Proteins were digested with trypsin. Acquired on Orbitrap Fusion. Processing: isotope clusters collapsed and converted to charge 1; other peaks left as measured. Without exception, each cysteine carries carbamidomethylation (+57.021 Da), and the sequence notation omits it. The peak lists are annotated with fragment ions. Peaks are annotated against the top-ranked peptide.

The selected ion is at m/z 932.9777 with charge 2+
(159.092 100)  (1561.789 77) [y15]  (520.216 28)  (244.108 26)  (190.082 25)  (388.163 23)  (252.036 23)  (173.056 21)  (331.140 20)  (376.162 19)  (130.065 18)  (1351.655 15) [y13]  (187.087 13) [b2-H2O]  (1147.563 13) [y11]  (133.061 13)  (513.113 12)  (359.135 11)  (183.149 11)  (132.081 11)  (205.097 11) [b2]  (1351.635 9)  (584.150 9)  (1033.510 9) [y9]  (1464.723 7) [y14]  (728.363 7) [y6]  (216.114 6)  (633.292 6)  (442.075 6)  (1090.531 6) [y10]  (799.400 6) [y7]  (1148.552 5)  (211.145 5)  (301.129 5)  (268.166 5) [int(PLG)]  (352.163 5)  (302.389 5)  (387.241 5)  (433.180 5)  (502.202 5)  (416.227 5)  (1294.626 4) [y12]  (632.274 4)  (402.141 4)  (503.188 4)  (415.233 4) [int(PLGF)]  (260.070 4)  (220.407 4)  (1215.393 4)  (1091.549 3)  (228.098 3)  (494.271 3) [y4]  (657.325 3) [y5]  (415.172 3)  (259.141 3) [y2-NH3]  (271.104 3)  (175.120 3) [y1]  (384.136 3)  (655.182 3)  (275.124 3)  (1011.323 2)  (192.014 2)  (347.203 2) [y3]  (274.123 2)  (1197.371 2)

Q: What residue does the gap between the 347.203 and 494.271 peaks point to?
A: Measured gap 147.068 versus residue mass 147.068: a match to phenylalanine (F).

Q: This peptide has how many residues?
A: It has 18 residues.

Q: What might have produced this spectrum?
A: FGVPLGFGGPHAAYFATR
Probability: 0.99

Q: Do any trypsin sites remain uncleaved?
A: No.